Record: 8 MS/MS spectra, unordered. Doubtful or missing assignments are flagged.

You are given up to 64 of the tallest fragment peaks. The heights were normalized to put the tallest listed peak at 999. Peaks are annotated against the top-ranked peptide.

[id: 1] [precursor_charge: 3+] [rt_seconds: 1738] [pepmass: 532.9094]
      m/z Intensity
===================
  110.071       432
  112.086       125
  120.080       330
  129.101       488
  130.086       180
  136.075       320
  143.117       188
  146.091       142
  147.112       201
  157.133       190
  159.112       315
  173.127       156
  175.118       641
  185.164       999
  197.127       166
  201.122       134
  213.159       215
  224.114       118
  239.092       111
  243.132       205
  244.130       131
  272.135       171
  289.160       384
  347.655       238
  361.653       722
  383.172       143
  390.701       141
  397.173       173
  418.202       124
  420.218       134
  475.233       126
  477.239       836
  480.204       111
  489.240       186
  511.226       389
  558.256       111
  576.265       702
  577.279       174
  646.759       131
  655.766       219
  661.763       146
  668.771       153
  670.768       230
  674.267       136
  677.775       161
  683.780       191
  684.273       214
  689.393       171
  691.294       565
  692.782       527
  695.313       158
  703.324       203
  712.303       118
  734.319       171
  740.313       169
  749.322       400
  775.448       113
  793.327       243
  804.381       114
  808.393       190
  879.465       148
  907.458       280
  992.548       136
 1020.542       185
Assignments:
m/z 185.16: a2+
m/z 576.27: y5+
m/z 175.12: y1+
m/z 691.29: y6+
m/z 692.78: y13++
m/z 749.32: y14++
m/z 289.16: y2+
m/z 793.33: b8+
m/z 655.77: y12-NH3++
m/z 213.16: b2+
m/z 684.27: y13-NH3++
m/z 683.78: y13-H2O++
m/z 489.24: y4+
m/z 272.14: y2-NH3+
m/z 740.31: y14-H2O++
m/z 674.27: y6-NH3+
m/z 112.09: immonium R-NH3
m/z 418.20: y3+
m/z 804.38: y7+
m/z 558.26: y5-H2O+
Peptide call: VLGTSPEAIDSAENR with a calcium ion in place of two protons (+37.947 Da) (unlocalised) [0.90]
From protein: Multifunctional protein CAD (CAD, P27708)

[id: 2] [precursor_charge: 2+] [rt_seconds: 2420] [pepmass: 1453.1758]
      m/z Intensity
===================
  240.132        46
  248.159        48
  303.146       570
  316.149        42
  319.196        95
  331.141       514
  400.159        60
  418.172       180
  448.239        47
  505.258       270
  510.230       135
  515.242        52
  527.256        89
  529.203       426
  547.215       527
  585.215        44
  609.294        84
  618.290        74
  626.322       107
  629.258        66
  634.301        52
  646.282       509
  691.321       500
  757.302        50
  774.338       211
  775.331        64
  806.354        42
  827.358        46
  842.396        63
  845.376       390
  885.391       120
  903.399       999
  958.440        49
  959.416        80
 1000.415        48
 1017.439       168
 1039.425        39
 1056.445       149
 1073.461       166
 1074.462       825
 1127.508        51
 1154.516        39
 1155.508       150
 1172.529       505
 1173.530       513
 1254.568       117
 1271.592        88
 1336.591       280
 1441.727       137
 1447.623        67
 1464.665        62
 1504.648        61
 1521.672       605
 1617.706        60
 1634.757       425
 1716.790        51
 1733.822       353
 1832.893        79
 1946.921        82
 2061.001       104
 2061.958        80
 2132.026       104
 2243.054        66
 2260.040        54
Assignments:
m/z 903.40: y9+
m/z 1074.46: y11+
m/z 1521.67: y15+
m/z 303.15: a2+
m/z 547.22: b4+
m/z 331.14: b2+
m/z 1173.53: y12+
m/z 646.28: b5+
m/z 1172.53: b10+
m/z 691.32: y7+
m/z 529.20: b4-H2O+
m/z 1634.76: y16+
m/z 845.38: b7+
m/z 1733.82: y17+
m/z 1336.59: y13+
m/z 505.26: y5+
m/z 774.34: b6+
m/z 418.17: b3+
m/z 1017.44: y10+
m/z 1073.46: b9+
m/z 1155.51: b10-NH3+
m/z 1056.45: b9-NH3+
m/z 885.39: y9-H2O+
m/z 1254.57: b11-NH3+
m/z 2132.03: y21+
m/z 319.20: y3+
m/z 1271.59: b11+
m/z 1946.92: y19+
m/z 959.42: b8+
m/z 1832.89: y18+
m/z 618.29: a5+
m/z 1447.62: y14-NH3+
m/z 2243.05: y22-NH3+
m/z 1504.65: y15-NH3+
m/z 400.16: b3-H2O+
m/z 634.30: y6+
m/z 1716.79: y17-NH3+
m/z 1000.42: y10-NH3+
m/z 248.16: y2+
m/z 448.24: y4+
m/z 827.36: b7-H2O+
m/z 585.22: internal-PDGEGE
m/z 806.35: y8+
m/z 316.15: internal-SEV
m/z 1154.52: b10-H2O+
Peptide call: (cam)-C(cam)ISEVQANNVVLGQYVGNPDGEGEATK [0.75] or none of these [0.25]

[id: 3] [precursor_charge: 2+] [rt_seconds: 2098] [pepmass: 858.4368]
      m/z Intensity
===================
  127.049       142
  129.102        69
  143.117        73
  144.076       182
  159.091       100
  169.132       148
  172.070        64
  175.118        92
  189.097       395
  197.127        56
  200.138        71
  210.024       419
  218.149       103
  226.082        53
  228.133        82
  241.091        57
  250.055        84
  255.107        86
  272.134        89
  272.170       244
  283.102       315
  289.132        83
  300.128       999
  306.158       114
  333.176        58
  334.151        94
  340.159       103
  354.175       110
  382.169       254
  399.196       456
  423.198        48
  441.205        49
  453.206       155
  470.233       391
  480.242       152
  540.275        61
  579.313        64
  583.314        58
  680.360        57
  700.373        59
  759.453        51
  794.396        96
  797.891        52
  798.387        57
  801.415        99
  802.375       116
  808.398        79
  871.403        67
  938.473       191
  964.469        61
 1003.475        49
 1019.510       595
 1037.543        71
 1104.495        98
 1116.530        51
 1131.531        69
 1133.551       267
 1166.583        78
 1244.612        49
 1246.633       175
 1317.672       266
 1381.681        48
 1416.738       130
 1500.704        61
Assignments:
m/z 300.13: b2+
m/z 1019.51: y9+
m/z 399.20: b3+
m/z 470.23: b4+
m/z 283.10: b2-NH3+
m/z 1133.55: y10+
m/z 1317.67: y12+
m/z 382.17: b3-NH3+
m/z 144.08: a1+
m/z 1246.63: y11+
m/z 453.21: b4-NH3+
m/z 480.24: y4+
m/z 1416.74: y13+
m/z 218.15: y2+
m/z 340.16: internal-NPQ
m/z 794.40: y7+
m/z 272.13: a2+
m/z 228.13: internal-QV
m/z 200.14: y2-H2O+
m/z 129.10: y1-H2O+
m/z 172.07: b1+
m/z 579.31: y5+
m/z 540.28: internal-PQNTV
m/z 333.18: y3+
m/z 583.31: b5+
m/z 680.36: y6+
m/z 1116.53: y10-NH3+
m/z 441.21: internal-PQNT
Peptide call: (cam)-NQVALNPQNTVFDAK [0.70] or none of these [0.30]

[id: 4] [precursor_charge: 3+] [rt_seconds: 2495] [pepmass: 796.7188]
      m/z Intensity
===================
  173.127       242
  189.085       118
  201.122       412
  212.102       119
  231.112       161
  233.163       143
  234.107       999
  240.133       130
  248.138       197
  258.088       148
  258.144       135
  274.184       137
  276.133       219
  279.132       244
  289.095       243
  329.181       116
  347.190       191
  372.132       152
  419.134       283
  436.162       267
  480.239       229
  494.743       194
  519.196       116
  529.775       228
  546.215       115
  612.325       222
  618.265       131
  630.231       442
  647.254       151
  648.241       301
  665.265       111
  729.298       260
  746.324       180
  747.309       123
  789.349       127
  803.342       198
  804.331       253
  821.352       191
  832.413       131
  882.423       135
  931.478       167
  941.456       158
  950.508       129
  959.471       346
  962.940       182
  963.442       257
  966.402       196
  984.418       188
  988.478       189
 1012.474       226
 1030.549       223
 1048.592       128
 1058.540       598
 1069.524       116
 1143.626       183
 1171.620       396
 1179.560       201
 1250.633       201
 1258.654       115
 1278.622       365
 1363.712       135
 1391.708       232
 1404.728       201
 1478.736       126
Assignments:
m/z 234.11: y3+
m/z 201.12: internal-TV
m/z 648.24: b5-NH3+
m/z 419.13: b3-NH3+
m/z 436.16: b3+
m/z 963.44: b16-H2O++ 13C
m/z 804.33: b7-NH3+
m/z 289.10: internal-C(cam)Q
m/z 173.13: internal-TV-CO
m/z 1012.47: b17-H2O++
m/z 612.33: internal-PC(cam)VVR
m/z 276.13: b2+
m/z 1404.73: y13+
m/z 803.34: b7-H2O+
m/z 248.14: a2+
m/z 966.40: b8-H2O+
m/z 821.35: b7+
m/z 347.19: y4+
m/z 984.42: b8+
m/z 962.94: b16-H2O++
m/z 746.32: b6-H2O+
m/z 647.25: b5-H2O+
m/z 258.09: internal-PC(cam)
m/z 258.14: internal-TVG
m/z 240.13: internal-TVG-H2O
m/z 747.31: b6-NH3+
m/z 329.18: y4-H2O+
m/z 546.22: b4-H2O+
m/z 665.27: b5+
Peptide call: QFC(cam)QTVGYPC(cam)VVRPSYVLSGA [0.90]
Error: -2.4 ppm
From protein: Multifunctional protein CAD (CAD, P27708)
Peptide ends: one end was not made by the enzyme
Residues whose order the peaks leave open: Q1-F2, Q4-T5, V6-G7, P9-V17, S19-A21

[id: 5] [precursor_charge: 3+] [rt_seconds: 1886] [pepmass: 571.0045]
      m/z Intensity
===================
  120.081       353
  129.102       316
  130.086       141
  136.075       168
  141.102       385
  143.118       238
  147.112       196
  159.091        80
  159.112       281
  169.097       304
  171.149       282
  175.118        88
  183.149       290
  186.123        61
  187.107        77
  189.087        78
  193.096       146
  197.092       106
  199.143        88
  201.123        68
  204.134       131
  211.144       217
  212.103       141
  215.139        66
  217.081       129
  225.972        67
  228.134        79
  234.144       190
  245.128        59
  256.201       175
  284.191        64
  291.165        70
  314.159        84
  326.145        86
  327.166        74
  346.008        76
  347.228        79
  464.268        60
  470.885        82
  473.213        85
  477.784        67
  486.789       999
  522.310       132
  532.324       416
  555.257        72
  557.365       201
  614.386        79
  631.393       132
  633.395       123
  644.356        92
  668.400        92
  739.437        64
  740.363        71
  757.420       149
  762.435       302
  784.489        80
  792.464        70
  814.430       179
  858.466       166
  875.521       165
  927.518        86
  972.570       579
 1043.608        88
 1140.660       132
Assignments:
m/z 129.10: y1-H2O+
m/z 557.37: y5+
m/z 147.11: y1+
m/z 234.14: y2+
m/z 814.43: b6+
m/z 130.09: y1-NH3+
m/z 668.40: y6-NH3+
m/z 927.52: b7+
m/z 784.49: y7+
m/z 347.23: y3+
m/z 739.44: b12++
Peptide call: K(cam)KELEEIVQPIISK [0.35] or (cam)-KKELEEIVQPIISK [0.30] or none of these [0.35]

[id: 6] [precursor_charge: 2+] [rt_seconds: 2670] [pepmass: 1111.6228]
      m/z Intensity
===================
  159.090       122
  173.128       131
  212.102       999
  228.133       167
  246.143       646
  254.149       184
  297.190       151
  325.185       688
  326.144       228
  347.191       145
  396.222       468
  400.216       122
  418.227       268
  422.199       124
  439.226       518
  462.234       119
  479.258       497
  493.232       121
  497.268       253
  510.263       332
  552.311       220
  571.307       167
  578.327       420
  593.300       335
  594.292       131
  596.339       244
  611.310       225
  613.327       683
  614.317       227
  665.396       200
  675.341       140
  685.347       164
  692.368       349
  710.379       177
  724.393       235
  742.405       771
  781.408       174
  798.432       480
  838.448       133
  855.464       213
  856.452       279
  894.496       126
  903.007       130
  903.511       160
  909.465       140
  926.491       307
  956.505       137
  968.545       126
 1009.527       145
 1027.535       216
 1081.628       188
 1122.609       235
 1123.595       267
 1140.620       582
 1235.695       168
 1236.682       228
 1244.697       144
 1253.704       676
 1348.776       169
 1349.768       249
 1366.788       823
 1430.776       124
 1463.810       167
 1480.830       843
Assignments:
m/z 212.10: internal-NP
m/z 1480.83: b13+
m/z 1366.79: b12+
m/z 742.41: y7+
m/z 325.19: internal-INP
m/z 1253.70: b11+
m/z 246.14: y2+
m/z 1140.62: b10+
m/z 439.23: internal-INPN
m/z 798.43: b7+
m/z 396.22: internal-PNIA
m/z 926.49: b8+
m/z 856.45: y8+
m/z 418.23: y4+
m/z 1123.60: b10-NH3+
m/z 497.27: internal-PNIAT
m/z 1349.77: b12-NH3+
m/z 596.34: internal-PNIATV
m/z 724.39: y7-H2O+
m/z 1122.61: b10-H2O+
m/z 326.14: internal-NPN
m/z 1236.68: b11-NH3+
m/z 1027.54: b9+
m/z 781.41: b7-NH3+
m/z 1348.78: b12-H2O+
m/z 1235.70: b11-H2O+
m/z 1463.81: b13-NH3+
m/z 571.31: b5+
m/z 228.13: y2-H2O+
m/z 685.35: b6+
m/z 903.51: b16++ 13C
m/z 1009.53: b9-H2O+
m/z 347.19: y3+
m/z 909.47: b8-NH3+
m/z 903.01: b16++
m/z 894.50: b16-NH3++
m/z 400.22: y4-H2O+
Peptide call: ALKEENIQTLLINPNIATVQ [0.99]
Error: -0.3 ppm
From protein: Multifunctional protein CAD (CAD, P27708)
Peptide ends: one end was not made by the enzyme
Residues whose order the peaks leave open: A1-E5, P14-I16, V19-Q20

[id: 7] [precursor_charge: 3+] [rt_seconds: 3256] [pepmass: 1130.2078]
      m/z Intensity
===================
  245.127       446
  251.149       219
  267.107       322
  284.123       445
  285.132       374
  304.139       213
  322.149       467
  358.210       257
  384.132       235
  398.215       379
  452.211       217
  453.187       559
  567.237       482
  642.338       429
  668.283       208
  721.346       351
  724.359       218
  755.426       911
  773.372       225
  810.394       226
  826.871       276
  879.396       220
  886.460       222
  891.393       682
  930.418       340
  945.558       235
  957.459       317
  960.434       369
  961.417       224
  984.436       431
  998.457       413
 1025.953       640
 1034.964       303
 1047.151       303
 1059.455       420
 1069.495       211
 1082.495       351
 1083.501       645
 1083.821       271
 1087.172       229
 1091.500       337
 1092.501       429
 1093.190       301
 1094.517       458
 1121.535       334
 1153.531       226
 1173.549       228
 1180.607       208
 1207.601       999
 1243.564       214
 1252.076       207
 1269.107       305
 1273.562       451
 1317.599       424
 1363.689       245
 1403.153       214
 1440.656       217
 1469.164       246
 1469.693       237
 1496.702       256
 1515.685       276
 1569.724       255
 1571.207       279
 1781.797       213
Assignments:
m/z 1207.60: b11+
m/z 1082.50: y17-H2O++
m/z 1091.50: y17++
m/z 1496.70: y11+
m/z 1069.50: b19++
Peptide call: YLDGLTAERTSQNSELNNMQDLVEDYKK(glut) [0.35] or none of these [0.65]

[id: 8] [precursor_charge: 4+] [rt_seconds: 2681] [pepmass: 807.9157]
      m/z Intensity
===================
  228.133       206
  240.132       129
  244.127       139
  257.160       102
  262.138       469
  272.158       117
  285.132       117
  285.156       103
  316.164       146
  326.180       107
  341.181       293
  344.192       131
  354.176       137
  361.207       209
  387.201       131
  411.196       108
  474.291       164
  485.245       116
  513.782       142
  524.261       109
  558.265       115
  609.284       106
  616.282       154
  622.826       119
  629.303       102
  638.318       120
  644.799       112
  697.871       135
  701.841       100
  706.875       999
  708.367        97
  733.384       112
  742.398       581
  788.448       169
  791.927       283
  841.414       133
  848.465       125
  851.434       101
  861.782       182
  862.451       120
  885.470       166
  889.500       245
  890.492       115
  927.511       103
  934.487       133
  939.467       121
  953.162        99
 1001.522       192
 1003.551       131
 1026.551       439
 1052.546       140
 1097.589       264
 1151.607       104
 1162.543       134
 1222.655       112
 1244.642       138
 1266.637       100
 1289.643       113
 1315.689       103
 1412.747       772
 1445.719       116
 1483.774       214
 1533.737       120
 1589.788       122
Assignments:
m/z 706.88: y13++
m/z 1412.75: y13+
m/z 742.40: y14++
m/z 262.14: y2+
m/z 1026.55: y9+
m/z 791.93: y15++
m/z 1097.59: y10+
m/z 889.50: y8+
m/z 1483.77: y14+
m/z 361.21: y3+
m/z 228.13: b3+
m/z 788.45: y7+
m/z 474.29: y4+
m/z 316.16: internal-PAF
m/z 513.78: y9++
m/z 244.13: y2-H2O+
m/z 1244.64: y11+
m/z 354.18: b5-H2O+
m/z 697.87: y13-H2O++
m/z 387.20: internal-APAF
m/z 240.13: internal-APA
m/z 848.47: y16++
m/z 1533.74: b16+
m/z 622.83: y11++
m/z 272.16: internal-LSA
m/z 558.27: b7-H2O+
m/z 733.38: y14-H2O++
m/z 524.26: internal-PAFAH
m/z 411.20: b6-H2O+
m/z 927.51: y18++
m/z 285.16: b4+
m/z 1315.69: y12+
m/z 257.16: a4+
m/z 629.30: b8-H2O+
m/z 953.16: y27+++
Peptide call: GGLGSGFASNREELSALVAPAFAHTSQVLVDK [0.99]
Error: -7.4 ppm
From protein: Multifunctional protein CAD (CAD, P27708)
Peptide ends: one end was not made by the enzyme
Residues whose order the peaks leave open: G1-L3, G6-L14, S15-A16, S26-V28, D31-K32

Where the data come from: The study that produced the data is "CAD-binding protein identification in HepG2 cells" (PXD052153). The sample material stems from Homo sapiens. Conditions of this sample: strain: HepG2; material: cell lysate; genotype: stable expression of FLAG-tagged CAD; treatment: pull-down with bait FLAG-CAD; extract: anti-FLAG M2 affinity purification, on-bead tryptic digest. Enzyme used for proteolysis: trypsin. Fragmentation: HCD; instrument: Q Exactive.